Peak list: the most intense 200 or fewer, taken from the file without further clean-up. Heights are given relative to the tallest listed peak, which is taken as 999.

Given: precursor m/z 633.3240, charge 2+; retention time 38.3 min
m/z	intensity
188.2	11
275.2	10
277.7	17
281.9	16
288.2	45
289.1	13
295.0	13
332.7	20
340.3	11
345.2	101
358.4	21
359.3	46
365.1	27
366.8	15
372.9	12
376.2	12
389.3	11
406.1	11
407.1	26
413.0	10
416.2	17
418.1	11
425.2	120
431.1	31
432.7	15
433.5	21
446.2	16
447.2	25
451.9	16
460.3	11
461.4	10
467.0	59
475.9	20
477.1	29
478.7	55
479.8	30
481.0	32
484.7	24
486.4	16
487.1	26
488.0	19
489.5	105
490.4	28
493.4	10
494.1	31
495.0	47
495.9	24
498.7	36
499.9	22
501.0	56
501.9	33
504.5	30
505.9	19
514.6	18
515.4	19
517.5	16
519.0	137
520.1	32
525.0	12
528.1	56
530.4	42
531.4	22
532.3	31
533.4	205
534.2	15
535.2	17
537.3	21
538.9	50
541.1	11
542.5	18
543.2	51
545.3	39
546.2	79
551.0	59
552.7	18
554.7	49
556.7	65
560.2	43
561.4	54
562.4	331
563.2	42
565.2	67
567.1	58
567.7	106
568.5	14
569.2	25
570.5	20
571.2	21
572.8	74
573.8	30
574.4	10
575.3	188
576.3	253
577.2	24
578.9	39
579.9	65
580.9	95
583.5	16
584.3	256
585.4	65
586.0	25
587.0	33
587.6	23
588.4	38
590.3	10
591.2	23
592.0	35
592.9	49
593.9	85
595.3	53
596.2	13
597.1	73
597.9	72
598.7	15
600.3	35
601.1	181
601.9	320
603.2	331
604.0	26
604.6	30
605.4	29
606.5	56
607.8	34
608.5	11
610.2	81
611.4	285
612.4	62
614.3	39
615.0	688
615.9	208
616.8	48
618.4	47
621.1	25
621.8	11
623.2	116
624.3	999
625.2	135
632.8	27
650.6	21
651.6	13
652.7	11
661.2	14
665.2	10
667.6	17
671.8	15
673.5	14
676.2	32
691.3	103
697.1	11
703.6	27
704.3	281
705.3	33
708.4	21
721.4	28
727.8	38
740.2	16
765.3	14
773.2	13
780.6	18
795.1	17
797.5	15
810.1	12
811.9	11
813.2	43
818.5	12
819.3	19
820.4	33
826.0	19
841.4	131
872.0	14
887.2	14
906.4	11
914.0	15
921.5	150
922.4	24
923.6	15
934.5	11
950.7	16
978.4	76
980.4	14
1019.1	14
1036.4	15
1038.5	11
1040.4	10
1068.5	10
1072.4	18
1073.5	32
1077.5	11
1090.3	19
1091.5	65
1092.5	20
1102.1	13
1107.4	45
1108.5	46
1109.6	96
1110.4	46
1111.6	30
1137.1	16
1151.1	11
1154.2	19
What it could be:
  [+229.1629]-DTEEHHLR (prob. 99%)
Elemental formula: C50[13C]4H85N16[15N]O18
Precursor mass error: -2.3 ppm
Explained intensity: 26%
Backbone bonds with an ion: 7 of 7
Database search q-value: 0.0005
Measured neutral mass: 1264.633 Da
Order taken from the database: none
Annotated peaks:
mz,ion
288.2,y(2)
425.2,y(3)
562.4,y(4)
691.3,y(5)
820.4,y(6)
921.5,y(7)
345.2,b(1)
575.3,b(3)
704.3,b(4)
841.4,b(5)
978.4,b(6)
1091.5,b(7)
545.3,y(4)-NH3
1073.5,b(7)-H2O
624.3,precursor-H2O++
563.2,y(4) isotope
705.3,b(4) isotope
922.4,y(7) isotope
1092.5,b(7) isotope

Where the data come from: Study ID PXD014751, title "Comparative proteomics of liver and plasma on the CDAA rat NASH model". Material from Rattus norvegicus was analysed. Sample details: strain: Han Wistar (RjHan:WI); time: 12 weeks on diet; diet: CDAA and CSAA animals mixed in one TMT plex. For digestion, trypsin was used. Acquired on Orbitrap Fusion Lumos with CID. The fragment scans are low resolution (about ±0.5 m/z).